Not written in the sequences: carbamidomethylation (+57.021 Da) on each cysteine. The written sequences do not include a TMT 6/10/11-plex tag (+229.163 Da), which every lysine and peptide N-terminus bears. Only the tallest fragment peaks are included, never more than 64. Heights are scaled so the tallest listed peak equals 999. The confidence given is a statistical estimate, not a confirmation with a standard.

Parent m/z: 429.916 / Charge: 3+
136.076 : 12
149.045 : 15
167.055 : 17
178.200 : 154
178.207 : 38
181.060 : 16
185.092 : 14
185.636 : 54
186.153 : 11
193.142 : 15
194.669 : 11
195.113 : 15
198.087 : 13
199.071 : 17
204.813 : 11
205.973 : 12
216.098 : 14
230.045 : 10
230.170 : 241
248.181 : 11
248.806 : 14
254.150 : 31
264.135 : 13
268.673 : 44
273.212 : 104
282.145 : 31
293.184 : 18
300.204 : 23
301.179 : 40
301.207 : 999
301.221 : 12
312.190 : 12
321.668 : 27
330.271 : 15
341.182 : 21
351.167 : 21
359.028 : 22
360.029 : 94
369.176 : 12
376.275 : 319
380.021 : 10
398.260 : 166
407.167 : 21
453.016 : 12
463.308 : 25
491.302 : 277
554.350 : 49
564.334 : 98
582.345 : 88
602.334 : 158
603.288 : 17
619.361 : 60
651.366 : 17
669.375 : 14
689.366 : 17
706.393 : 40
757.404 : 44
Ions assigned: {"y1 +K": 376.275, "y2 +D": 491.302, "y3 +Q": 619.361, "y4 +S": 706.393, "b1 +A": 301.207, "b2 +P": 398.260, "b4 +PS": 582.345, "b5 +S": 669.375, "y3-NH3": 602.334, "y3-H2O++": 301.179, "y4-NH3": 689.366, "b4-H2O": 564.334, "b5-H2O": 651.366, "a1": 273.212, "a4": 554.350, "int(PS)": 185.092, "int(PP)": 195.113, "int(SQ-H2O)": 198.087, "int(SQ)": 216.098, "int(PPS-H2O)": 264.135, "int(PPS)": 282.145, "int(PPSS)": 369.176, "tag ion": 230.170}
Interpretation: APPSSQDK
Est. probability: 99%
Also possible: none
Calculated monoisotopic mass: 1286.7236 Da; Explained intensity: 76%; Bond coverage: 6 of 7; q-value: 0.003; Protein: Polyadenylate-binding protein-interacting protein 1 (Paip1, Q8VE62); Position in protein: 17-24; Neutral mass: 1286.726 Da; Residues the ladder does not order: P3-S4

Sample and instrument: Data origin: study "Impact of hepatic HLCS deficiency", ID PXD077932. The biological source of the sample is Mus musculus. Sample conditions: run type: fraction series; material: liver; genotype: Hlcs floxed; time: 24 h fasted; tmt mix: eGFP-injected control and iCre-injected Hlcs liver knockout; fraction: 15. Proteolytic enzyme: trypsin. The spectra come from Orbitrap Fusion Lumos, and fragmentation was by HCD.